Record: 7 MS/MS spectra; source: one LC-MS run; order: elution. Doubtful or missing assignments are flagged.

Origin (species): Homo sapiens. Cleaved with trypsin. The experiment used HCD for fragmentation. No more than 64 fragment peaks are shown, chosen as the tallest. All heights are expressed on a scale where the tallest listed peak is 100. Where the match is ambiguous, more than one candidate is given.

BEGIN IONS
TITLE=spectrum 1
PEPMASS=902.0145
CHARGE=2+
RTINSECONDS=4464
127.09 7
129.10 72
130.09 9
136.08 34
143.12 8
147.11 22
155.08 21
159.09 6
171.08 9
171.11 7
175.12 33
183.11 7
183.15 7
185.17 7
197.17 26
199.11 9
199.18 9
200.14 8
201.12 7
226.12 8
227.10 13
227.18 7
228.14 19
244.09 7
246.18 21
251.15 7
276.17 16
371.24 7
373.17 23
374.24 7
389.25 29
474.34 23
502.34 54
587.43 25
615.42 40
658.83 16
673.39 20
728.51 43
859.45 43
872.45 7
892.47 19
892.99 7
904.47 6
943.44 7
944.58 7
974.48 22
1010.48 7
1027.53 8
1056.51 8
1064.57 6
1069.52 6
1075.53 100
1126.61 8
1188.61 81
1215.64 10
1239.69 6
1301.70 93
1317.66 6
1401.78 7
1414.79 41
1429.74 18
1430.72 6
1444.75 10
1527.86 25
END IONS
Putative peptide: KFLILITDGEAQDIVK [almost certain]
Modified residues: none
Fragment matches: 129.10 (y1-H2O) | 130.09 (y1-NH3) | 147.11 (y1) | 199.18 (int LI-CO) | 227.18 (int LI) | 244.09 (int QD) | 246.18 (y2) | 276.17 (b2) | 371.24 (b3-H2O) | 374.24 (int FLI) | 389.25 (b3) | 474.34 (a4) | 502.34 (b4) | 587.43 (a5) | 615.42 (b5) | 673.39 (y6) | 728.51 (b6) | 859.45 (y8) | 944.58 (b8) | 974.48 (y9) | 1075.53 (y10) | 1188.61 (y11) | 1301.70 (y12) | 1414.79 (y13) | 1527.86 (y14)

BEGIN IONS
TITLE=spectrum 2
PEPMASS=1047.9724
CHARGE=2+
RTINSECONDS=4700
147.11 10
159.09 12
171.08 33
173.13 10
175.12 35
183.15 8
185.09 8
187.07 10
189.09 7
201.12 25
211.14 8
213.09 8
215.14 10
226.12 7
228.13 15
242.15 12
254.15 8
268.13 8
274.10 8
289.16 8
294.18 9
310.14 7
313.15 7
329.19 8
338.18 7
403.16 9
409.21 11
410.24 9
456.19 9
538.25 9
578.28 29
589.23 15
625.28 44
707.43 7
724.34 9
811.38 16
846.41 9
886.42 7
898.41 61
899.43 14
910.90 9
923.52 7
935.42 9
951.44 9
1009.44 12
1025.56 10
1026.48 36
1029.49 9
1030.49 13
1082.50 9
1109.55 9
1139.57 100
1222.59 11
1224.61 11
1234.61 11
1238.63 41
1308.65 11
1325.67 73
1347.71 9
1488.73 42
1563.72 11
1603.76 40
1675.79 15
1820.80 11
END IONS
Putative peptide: EGFSAN[Deamidated]YSVLQSSVSEDFK [highly likely]
Modified residues: deamidation on N6
Fragment matches: 147.11 (y1) | 187.07 (b2) | 242.15 (int LQ) | 294.18 (y2) | 403.16 (b4-H2O) | 409.21 (y3) | 538.25 (y4) | 589.23 (b6-H2O) | 625.28 (y5) | 724.34 (y6) | 811.38 (y7) | 898.41 (y8) | 1009.44 (y9-NH3) | 1026.48 (y9) | 1139.57 (y10) | 1238.63 (y11) | 1308.65 (y12-NH3) | 1325.67 (y12) | 1488.73 (y13) | 1603.76 (y14)

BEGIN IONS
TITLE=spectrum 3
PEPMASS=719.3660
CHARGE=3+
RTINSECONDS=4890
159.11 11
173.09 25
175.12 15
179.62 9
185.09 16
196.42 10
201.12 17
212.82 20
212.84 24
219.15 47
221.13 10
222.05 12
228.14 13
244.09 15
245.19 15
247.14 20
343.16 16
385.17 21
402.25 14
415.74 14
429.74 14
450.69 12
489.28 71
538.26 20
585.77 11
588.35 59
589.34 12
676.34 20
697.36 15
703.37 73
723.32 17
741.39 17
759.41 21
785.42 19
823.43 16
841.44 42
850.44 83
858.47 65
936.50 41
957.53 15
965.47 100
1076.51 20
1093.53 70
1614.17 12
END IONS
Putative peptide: [Acetyl]-M[Oxidation]KEFLASVVQDFDVSLNR [highly likely]
Modified residues: acetylation on the N-terminus and oxidation on M1
Fragment matches: 175.12 (y1) | 201.12 (int SL) | 228.14 (int VQ) | 244.09 (int QD) | 343.16 (int VQD) | 402.25 (y3) | 489.28 (y4) | 538.26 (y9-H2O++) | 588.35 (y5) | 703.37 (y6) | 850.44 (y7) | 965.47 (y8) | 1093.53 (y9)

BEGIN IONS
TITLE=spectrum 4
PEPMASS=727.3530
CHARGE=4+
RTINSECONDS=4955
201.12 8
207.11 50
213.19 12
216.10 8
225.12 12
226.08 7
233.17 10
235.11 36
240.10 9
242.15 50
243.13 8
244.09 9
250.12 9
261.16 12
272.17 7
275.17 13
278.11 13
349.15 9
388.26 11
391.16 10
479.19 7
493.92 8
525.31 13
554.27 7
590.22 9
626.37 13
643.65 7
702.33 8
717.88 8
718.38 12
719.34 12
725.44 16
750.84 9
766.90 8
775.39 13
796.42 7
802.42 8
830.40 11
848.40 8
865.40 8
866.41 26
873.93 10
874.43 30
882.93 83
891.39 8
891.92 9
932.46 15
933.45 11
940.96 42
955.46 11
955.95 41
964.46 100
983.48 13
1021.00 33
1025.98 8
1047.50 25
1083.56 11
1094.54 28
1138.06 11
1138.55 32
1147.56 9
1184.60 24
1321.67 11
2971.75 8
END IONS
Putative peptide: LQQDFSFLYSQLN[Deamidated]HTENDVTHLQK [highly likely]
Modified residues: deamidation on N13
Fragment matches: 201.12 (int VT) | 207.11 (int FS-CO) | 225.12 (b2-NH3) | 235.11 (int FS) | 242.15 (b2) | 244.09 (int QD) | 275.17 (y2) | 388.26 (y3) | 391.16 (int QDF) | 525.31 (y4) | 626.37 (y5) | 702.33 (b6-NH3) | 719.34 (b6) | 725.44 (y6) | 775.39 (y13++) | 830.40 (y14-H2O++) | 848.40 (b7-H2O) | 866.41 (b7) | 873.93 (y15-H2O++) | 874.43 (y15-NH3++) | 882.93 (y15++) | 955.46 (y16-H2O++) | 955.95 (y16-NH3++) | 964.46 (y16++) | 1021.00 (y17++) | 1083.56 (y9) | 1094.54 (y18++) | 1138.06 (y19++) | 1184.60 (y10) | 1321.67 (y11)

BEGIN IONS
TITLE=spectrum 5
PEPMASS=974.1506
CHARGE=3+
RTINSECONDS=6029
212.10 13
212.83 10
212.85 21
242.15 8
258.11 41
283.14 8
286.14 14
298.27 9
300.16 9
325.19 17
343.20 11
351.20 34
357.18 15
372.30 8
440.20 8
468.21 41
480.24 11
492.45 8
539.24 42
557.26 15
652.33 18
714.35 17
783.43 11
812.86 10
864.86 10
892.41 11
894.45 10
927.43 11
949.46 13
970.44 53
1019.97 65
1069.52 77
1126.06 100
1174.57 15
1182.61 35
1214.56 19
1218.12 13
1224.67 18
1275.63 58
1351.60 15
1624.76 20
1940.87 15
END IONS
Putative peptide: EAGLDALLVVSLN[Deamidated]TTAHHEFSSFEFGK [almost certain]
Modified residues: deamidation on N13
Fragment matches: 242.15 (int AGL) | 258.11 (b3) | 286.14 (int GLD) | 351.20 (y3) | 357.18 (int AGLD) | 468.21 (b5-H2O) | 480.24 (y4) | 539.24 (y9++) | 557.26 (b6) | 652.33 (b7-H2O) | 714.35 (y6) | 783.43 (b8) | 812.86 (y14++) | 970.44 (y17++) | 1019.97 (y18++) | 1069.52 (y19++) | 1126.06 (y20++) | 1182.61 (y21++) | 1214.56 (y10) | 1218.12 (y22++) | 1275.63 (y23++) | 1351.60 (y11) | 1624.76 (y14)

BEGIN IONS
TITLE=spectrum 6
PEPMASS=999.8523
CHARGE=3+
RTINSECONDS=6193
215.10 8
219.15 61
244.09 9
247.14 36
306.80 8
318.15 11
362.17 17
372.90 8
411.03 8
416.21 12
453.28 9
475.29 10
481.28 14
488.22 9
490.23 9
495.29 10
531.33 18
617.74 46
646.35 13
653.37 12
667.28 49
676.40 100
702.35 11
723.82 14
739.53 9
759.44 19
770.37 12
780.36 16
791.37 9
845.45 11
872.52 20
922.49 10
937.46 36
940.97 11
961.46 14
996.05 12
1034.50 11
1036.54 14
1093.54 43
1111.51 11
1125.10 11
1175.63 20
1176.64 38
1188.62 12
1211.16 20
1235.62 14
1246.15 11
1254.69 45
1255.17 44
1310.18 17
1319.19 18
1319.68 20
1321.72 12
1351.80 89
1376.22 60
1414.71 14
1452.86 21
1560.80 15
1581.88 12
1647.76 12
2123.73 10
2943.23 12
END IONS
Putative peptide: FVN[Deamidated]QSATC[Carbamidomethyl]VSLAHETPPTALILDVLSGR [more likely than not] / FVNQ[Deamidated]SATC[Carbamidomethyl]VSLAHETPPTALILDVLSGR [less likely]
Fragment matches under the best match: 219.15 (a2) | 244.09 (int N[Deamidated]Q) | 247.14 (b2) | 362.17 (b3) | 490.23 (b4) | 531.33 (y5) | 646.35 (y6) | 676.40 (y13++) | 759.44 (y7) | 872.52 (y8) | 1125.10 (y21++) | 1175.63 (y22++) | 1211.16 (y23++) | 1246.15 (y24-NH3++) | 1310.18 (y25-NH3++) | 1351.80 (y13) | 1376.22 (y26++) | 1452.86 (y14) | 1581.88 (y15)

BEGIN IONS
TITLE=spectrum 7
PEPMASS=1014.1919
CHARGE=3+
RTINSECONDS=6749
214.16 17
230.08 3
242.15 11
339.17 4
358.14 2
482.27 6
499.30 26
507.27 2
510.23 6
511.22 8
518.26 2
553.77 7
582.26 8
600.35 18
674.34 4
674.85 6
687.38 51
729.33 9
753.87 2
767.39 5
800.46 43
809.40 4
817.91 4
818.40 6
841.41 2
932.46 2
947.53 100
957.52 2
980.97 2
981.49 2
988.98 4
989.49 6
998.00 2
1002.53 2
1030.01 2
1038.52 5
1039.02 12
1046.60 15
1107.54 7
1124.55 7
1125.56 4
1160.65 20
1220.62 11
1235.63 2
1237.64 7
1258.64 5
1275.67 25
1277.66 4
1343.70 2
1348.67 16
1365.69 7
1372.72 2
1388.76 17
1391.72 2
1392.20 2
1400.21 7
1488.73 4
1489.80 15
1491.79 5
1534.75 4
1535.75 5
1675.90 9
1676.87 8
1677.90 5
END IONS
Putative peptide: QLNGDAFIGHALQWTLDNVFLSTPNLR [almost certain]
Modified residues: none
Fragment matches: 214.16 (a2) | 230.08 (int DN) | 242.15 (b2) | 339.17 (b3-NH3) | 358.14 (int NGDA) | 482.27 (y4-NH3) | 499.30 (y4) | 510.23 (b5-H2O) | 511.22 (b5-NH3) | 518.26 (b10-H2O++) | 553.77 (b11-H2O++) | 582.26 (b6-NH3) | 600.35 (y5) | 674.34 (b13-H2O++) | 674.85 (b13-NH3++) | 687.38 (y6) | 767.39 (b14-H2O++) | 800.46 (y7) | 817.91 (b15-H2O++) | 818.40 (b15-NH3++) | 841.41 (b8-H2O) | 932.46 (b17-NH3++) | 947.53 (y8) | 988.98 (b18-H2O++) | 989.49 (b18-NH3++) | 998.00 (b18++) | 1038.52 (b19-H2O++) | 1039.02 (b19-NH3++) | 1046.60 (y9) | 1124.55 (b11) | 1160.65 (y10) | 1220.62 (b12-NH3) | 1237.64 (b12) | 1258.64 (y11-NH3) | 1275.67 (y11) | 1348.67 (b13-NH3) | 1365.69 (b13) | 1388.76 (y12) | 1391.72 (y25-NH3++) | 1400.21 (y25++) | 1489.80 (y13) | 1534.75 (b14-NH3) | 1535.75 (b14-NH3 iso1) | 1675.90 (y14)